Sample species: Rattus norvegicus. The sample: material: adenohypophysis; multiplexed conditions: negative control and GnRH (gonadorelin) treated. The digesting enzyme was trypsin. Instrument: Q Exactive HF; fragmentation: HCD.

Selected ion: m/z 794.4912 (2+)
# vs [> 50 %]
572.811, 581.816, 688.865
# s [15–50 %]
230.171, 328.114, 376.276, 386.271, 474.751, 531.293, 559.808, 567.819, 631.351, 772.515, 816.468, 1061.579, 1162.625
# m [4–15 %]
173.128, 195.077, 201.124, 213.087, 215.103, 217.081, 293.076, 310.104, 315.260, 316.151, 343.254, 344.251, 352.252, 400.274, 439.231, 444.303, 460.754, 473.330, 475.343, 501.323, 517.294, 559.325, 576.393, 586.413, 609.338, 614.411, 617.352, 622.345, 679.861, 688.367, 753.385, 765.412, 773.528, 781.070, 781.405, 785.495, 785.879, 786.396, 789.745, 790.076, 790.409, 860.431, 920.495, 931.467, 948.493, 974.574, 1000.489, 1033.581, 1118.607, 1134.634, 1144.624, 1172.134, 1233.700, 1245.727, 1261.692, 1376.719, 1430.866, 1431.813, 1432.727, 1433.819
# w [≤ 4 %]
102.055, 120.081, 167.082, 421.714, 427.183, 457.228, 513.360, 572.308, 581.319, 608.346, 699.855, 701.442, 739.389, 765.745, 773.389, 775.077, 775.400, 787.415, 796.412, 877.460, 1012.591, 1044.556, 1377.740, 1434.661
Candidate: [TMT6plex]-LTGISDPVTVK[TMT6plex] [secure, 99%]
Modifications: a TMT 6/10/11-plex tag on the N-terminus and a TMT 6/10/11-plex tag on K11
Precursor mass error: +1.9 ppm
Protein match: Noelin (Olfm1, Q62609)
Residues: 230-240
Neutral mass: 1586.968 Da
Residues the ladder does not order: P7-V8
Fragment annotation: whole tag (230.171) | a1 (315.260) | b1 (343.254) | y1 (376.276) | b2 (444.303) | a3 (473.330) | y2 (475.343) | b3 (501.323) | y3 (576.393) | a4 (586.413) | b4 (614.411) | b5 (701.442) | y5 (772.515) | b6 (816.468) | y7 (974.574) | b8 (1012.591) | y10 (1245.727)